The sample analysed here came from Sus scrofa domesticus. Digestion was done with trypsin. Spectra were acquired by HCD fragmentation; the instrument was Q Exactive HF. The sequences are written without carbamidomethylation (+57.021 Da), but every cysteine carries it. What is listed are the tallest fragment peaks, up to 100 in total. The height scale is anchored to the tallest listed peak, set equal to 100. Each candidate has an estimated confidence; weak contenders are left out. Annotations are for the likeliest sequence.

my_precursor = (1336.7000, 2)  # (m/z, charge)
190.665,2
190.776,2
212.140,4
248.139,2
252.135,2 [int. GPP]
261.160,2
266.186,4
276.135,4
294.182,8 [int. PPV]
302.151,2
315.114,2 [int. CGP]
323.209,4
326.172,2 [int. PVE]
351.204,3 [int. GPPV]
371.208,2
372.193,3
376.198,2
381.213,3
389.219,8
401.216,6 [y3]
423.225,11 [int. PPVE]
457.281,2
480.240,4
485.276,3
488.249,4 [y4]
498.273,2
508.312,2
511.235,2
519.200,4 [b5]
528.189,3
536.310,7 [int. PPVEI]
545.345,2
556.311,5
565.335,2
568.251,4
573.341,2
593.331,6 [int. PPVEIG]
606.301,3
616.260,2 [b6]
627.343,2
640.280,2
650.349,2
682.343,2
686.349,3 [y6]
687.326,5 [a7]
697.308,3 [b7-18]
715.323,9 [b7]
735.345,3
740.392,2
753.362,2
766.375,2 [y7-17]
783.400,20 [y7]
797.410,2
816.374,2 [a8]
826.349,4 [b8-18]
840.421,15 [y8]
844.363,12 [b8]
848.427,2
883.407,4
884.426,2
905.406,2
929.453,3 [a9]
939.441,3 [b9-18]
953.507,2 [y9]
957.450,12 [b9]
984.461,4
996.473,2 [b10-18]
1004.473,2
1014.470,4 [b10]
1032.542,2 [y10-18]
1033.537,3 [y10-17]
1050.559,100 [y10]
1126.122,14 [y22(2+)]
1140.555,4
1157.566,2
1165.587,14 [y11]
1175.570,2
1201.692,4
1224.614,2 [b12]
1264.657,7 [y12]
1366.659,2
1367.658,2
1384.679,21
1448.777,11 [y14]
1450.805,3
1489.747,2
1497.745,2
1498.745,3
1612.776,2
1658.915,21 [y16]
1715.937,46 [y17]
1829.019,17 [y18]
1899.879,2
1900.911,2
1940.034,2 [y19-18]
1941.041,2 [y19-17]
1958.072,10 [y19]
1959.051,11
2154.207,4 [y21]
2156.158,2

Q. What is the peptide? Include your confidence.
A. FGCGPPVEIGPILAVDPLGPPTSPER [very high]

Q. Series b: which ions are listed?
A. b5, b6, b7, b8, b9, b10 and b12.

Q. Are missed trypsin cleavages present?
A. There are none.